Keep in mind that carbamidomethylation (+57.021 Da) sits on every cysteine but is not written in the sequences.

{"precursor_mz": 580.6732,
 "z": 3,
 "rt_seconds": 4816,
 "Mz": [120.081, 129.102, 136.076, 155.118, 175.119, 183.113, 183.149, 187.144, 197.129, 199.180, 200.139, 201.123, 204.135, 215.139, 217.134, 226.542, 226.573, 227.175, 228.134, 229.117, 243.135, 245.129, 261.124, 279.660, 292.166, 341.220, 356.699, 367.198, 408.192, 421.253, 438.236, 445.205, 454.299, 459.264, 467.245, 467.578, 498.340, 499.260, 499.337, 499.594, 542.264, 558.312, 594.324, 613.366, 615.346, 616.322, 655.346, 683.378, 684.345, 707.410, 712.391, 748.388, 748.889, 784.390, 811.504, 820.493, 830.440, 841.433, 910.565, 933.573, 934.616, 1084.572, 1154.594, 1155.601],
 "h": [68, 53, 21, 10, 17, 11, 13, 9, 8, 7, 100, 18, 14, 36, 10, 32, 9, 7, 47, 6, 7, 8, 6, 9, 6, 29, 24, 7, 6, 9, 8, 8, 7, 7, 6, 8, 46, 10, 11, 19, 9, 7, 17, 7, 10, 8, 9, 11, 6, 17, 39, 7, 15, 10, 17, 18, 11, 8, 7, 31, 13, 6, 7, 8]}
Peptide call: TLKDPQFVVVDPLLR, probability 99%
PTMs: none | Error: -0.2 ppm | Share of listed intensity explained: 23% | Backbone bonds with an ion: 7 of 14 | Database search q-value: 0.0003 | Taxon: Fervidobacterium pennivorans | Order not fixed by the main ion series: T1-L2, K3-Q6, P12-L14
Matched peaks: 120.081 is Imm-F, 175.119 is y1, 187.144 is a2, 197.129 is b2-H2O, 215.139 is b2, 498.340 is y4, 613.366 is y5, 683.378 is b6, 811.504 is y7, 830.440 is b7, 910.565 is y8

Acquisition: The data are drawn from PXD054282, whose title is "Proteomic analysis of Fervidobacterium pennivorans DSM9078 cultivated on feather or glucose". The sample analysed here came from Fervidobacterium pennivorans DSM 9078. Sample conditions: strain: DSM 9078; genome: CP003260. Proteolysis was carried out with trypsin. Instrument: Orbitrap Exploris 480.